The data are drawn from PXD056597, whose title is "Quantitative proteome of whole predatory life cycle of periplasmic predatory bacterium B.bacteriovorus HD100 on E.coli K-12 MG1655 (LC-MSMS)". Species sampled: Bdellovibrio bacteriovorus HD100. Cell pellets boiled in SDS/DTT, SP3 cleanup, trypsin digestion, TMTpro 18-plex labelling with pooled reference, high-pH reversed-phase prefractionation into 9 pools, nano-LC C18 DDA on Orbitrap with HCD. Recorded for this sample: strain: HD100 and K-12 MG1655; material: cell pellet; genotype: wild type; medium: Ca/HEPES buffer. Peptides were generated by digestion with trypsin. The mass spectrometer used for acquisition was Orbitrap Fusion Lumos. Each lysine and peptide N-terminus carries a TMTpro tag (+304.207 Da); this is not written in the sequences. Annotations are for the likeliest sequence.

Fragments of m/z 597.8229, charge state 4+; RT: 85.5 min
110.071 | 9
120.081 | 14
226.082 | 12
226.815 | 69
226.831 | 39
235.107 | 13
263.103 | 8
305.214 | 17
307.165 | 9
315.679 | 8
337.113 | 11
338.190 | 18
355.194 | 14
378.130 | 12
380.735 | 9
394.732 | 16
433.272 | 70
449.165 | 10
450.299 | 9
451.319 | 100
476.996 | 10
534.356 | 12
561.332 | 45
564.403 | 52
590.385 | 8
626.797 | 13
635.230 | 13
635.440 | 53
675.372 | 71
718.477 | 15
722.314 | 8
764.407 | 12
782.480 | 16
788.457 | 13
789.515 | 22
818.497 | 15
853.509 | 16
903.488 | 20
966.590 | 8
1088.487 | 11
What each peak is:
y1 +K 451.319
y2 +L 564.403
y3 +A 635.440
y4 +M[+15.9949] 782.480
y5 +A 853.509
y6 +L 966.590
b1 +Q 433.272
b2 +Q 561.332
b3 +N 675.372
b4 +I 788.457
b5 +D 903.488
y4-CH4SO 718.477
y5-CH4SO 789.515
int DF-CO 235.107
int DF 263.103
int DFD 378.130
int DFDA 449.165
immonium F 120.081
intact tag 305.214
Best match: QQNIDFDADALAM[+15.9949]ALK
Confidence in the match: 99%
Alternative assignments: nothing close
Mods: oxidation on M13; Elemental formula: C92[13C]14H172N22[15N]4O33S; Calculated mass: 2387.2652 Da; Precursor mass error: -1.1 ppm; Intensity explained: 64%; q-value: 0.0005; Source protein: Peptidyl-prolyl cis-trans isomerase (fkpA, Q6MK44); Protein positions: 47-62; Protein's organism: Bdellovibrio bacteriovorus